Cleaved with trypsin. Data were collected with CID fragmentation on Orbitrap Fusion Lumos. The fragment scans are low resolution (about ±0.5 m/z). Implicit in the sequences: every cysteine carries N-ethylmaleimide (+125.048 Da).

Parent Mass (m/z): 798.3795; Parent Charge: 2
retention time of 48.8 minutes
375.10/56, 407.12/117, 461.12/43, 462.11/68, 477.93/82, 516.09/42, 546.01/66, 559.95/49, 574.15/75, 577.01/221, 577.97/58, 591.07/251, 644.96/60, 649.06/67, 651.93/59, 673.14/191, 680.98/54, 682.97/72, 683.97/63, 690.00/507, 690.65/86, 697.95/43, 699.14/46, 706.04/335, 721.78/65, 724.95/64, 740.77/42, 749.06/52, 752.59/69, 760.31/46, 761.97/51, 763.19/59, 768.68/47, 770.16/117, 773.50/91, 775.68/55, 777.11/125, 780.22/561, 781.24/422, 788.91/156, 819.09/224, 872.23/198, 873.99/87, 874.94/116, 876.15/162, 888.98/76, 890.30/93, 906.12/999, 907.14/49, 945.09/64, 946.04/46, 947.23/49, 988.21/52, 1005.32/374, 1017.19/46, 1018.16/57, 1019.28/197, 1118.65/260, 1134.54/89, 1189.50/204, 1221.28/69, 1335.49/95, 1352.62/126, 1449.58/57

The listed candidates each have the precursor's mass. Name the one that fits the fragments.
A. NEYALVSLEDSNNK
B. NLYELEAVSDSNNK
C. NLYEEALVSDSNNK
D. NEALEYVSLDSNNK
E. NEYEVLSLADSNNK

Answer: A

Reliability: 0.99
Assignments: y3 375.10; b3 407.12; b4-NH3 461.12; y4 462.11; b4 477.93; b5-NH3 574.15; y5 577.01; y5 13C 577.97; b5 591.07; b6-NH3 673.14; b6 690.00; y6 706.04; b7-NH3 760.31; b7 777.11; y7 819.09; b8-H2O 872.23; b8 890.30; y8 906.12; y8 13C 907.14; y9-NH3 988.21; y9 1005.32; b9 1019.28; y10 1118.65; b10 1134.54; y11 1189.50; b11 1221.28; b12 1335.49; y12 1352.62; b13 1449.58